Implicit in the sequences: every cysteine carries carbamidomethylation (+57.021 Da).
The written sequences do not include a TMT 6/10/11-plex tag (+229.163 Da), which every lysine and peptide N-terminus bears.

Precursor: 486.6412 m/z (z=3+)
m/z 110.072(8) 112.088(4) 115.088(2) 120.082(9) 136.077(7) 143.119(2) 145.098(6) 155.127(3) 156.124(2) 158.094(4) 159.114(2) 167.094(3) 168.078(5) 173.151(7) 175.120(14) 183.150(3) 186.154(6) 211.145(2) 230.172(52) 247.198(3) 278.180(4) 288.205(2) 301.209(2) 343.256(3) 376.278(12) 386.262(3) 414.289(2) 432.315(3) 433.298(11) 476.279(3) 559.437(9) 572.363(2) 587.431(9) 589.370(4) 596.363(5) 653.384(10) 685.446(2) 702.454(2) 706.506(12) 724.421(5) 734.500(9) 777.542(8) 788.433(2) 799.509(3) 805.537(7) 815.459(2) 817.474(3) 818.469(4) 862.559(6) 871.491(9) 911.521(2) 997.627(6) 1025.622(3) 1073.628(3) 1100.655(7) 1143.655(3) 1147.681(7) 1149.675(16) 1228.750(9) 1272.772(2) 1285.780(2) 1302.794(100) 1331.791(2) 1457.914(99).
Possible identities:
#1 KFAGYGK | high
Chemical formula: C61[13C]12H115N12[15N]3O15
Monoisotopic mass: 1456.9011 Da
Error: +0.5 ppm
Explained intensity: 51%
Bond coverage: 6 of 6
Protein: Cysteine--tRNA ligase (cysS, Q0KCA9)
Residues: 150-156
Order not shown by the fragments: none
Explained peaks:
m/z 110.072(8)[?] 112.088(4)[?] 115.088(2)[?] 120.082(9)[immonium F] 136.077(7)[immonium Y] 143.119(2)[?] 145.098(6)[?] 155.127(3)[?] 156.124(2)[?] 158.094(4)[?] 159.114(2)[?] 167.094(3)[?] 168.078(5)[?] 173.151(7)[?] 175.120(14)[?] 183.150(3)[?] 186.154(6)[?] 211.145(2)[?] 230.172(52)[tag ion] 247.198(3)[?] 278.180(4)[?] 288.205(2)[?] 301.209(2)[?] 343.256(3)[?] 376.278(12)[y1] 386.262(3)[?] 414.289(2)[?] 432.315(3)[?] 433.298(11)[y2] 476.279(3)[?] 559.437(9)[a1] 572.363(2)[?] 587.431(9)[b1] 589.370(4)[?] 596.363(5)[y3] 653.384(10)[y4] 685.446(2)[?] 702.454(2)[?] 706.506(12)[a2] 724.421(5)[y5] 734.500(9)[b2] 777.542(8)[a3] 788.433(2)[?] 799.509(3)[?] 805.537(7)[b3] 815.459(2)[?] 817.474(3)[?] 818.469(4)[?] 862.559(6)[b4] 871.491(9)[y6] 911.521(2)[?] 997.627(6)[a5] 1025.622(3)[b5] 1073.628(3)[?] 1100.655(7)[?] 1143.655(3)[?] 1147.681(7)[?] 1149.675(16)[?] 1228.750(9)[?] 1272.772(2)[?] 1285.780(2)[?] 1302.794(100)[?] 1331.791(2)[?] 1457.914(99)[prec].

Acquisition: The sample comes from Cupriavidus necator H16. Recorded for this sample: strain: H16; material: cells. The proteins were cleaved with trypsin. For these measurements the instrument was Q Exactive. Multiply charged fragments may be listed at their singly charged m/z, since the data were charge-deconvoluted.